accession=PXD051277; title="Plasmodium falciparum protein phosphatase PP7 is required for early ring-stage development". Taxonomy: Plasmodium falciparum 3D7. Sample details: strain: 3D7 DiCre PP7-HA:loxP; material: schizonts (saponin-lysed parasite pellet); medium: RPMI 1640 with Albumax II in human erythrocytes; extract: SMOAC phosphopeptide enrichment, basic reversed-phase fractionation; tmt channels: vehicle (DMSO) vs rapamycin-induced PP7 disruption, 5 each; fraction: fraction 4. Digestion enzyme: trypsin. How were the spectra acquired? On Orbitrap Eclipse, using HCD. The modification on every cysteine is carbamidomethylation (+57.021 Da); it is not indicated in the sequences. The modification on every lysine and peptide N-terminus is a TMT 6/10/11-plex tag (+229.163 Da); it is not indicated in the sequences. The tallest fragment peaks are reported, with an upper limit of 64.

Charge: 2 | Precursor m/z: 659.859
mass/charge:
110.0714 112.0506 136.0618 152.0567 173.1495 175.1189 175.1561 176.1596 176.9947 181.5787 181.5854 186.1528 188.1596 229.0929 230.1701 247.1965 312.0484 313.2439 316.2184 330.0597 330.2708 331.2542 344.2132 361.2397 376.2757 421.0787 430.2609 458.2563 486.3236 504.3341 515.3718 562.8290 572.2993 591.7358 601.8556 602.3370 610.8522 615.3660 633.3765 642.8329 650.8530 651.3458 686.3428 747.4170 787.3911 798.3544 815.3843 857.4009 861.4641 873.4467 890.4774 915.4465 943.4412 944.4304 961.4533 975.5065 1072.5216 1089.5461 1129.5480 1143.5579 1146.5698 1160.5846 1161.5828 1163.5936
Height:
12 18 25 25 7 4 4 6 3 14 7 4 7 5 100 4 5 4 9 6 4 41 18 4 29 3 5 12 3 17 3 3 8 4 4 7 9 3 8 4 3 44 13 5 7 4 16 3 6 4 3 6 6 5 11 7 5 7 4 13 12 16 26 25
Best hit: NNNNEQK (confidence 0.99)
Modifications: only the fixed ones; Matched intensity: 47%; Bonds covered: 6 of 6; Precursor neutral mass: 1317.703 Da
Marked peaks: tag ion (230.17); a1 (316.22); b1 (344.21); y1 (376.28); a2 (430.26); b2 (458.26); y2-H2O (486.32); y2 (504.33); b3 (572.30); y3-H2O (615.37); y3 (633.38); prec-H2O++ (650.85); prec-NH3++ (651.35); b4 (686.34); y4 (747.42); a5 (787.39); b5-NH3 (798.35); b5 (815.38); y5 (861.46); a6 (915.45); b6 (943.44); y6 (975.51)